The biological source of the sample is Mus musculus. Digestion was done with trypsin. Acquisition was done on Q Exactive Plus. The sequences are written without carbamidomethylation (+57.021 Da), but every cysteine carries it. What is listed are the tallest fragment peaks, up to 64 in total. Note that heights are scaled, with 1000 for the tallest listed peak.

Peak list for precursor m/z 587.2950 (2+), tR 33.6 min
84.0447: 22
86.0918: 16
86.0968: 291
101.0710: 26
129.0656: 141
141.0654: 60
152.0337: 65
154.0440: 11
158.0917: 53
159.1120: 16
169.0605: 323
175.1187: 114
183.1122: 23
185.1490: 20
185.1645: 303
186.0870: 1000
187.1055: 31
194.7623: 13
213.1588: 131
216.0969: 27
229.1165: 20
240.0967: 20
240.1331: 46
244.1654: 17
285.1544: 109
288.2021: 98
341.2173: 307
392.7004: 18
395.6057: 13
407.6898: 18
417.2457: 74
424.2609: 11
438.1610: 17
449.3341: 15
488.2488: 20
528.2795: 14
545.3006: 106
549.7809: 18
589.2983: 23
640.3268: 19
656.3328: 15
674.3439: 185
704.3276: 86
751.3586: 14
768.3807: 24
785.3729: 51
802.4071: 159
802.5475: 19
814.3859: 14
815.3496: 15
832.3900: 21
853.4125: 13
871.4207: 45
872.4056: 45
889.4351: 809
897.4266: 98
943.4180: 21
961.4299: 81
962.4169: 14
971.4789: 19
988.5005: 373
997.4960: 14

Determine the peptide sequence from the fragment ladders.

From precursor m/z 587.2950 and charge 2+, the neutral mass comes to 1172.575 Da.

y ladder, starting at 19.018 for water plus a proton, read from the C-terminus:
y1 175.1187: +156.1009 = R
y2 288.2021: +113.0834 = L/I
y3 417.2457: +129.0436 = E
y4 545.3006: +128.0549 = Q
y5 674.3439: +129.0433 = E
y6 802.4071: +128.0632 = Q
y7 889.4351: +87.0280 = S
y8 988.5005: +99.0654 = V
What is left from the last y ion to MH+: 185.08 = a gap (could be A + N, or G + Q, in either order)

Here is the b series, read from the N-terminus and starting from a proton (1.007):
b2 186.0870: +185.0797 = a gap (could be A + N, or G + Q, in either order)
b3 285.1544: +99.0674 = V

These singly charged ions give only part of the sequence: <gap 185.0797>VSQEQELR. Leu and Ile weigh the same, so both are written L.

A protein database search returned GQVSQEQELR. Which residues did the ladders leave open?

GQ weighs 185.080, for the gap of 185.0797.
Calculated mass 1172.579 Da; observed 1172.575 Da.

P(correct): 0.99
Fragment ions:
Imm-E-H2O 84.0447
Imm-L/I 86.0968
Imm-Q 101.0710
a2 158.0917
internal VS-CO 159.1120
b2-NH3 169.0605
y1 175.1187
b2 186.0870
internal VS 187.1055
internal SQ 216.0969
b3 285.1544
y2 288.2021
y6-H2O²⁺ 392.7004
y3 417.2457
y4-NH3 528.2795
y4 545.3006
y9-H2O²⁺ 549.7809
y5-H2O 656.3328
y5 674.3439
y6-NH3 785.3729
y6 802.4071
y7-H2O 871.4207
y7-NH3 872.4056
y7 889.4351
y8-NH3 971.4789
y8 988.5005
Apparently also in the isolation window: IVEQDTM[+15.9949]PPK [z=2] - b2 213.1588, y2 244.1654, y3 341.2173, y4 488.2488, y5 589.2983, y6 704.3276, y7 832.3900, y8 961.4299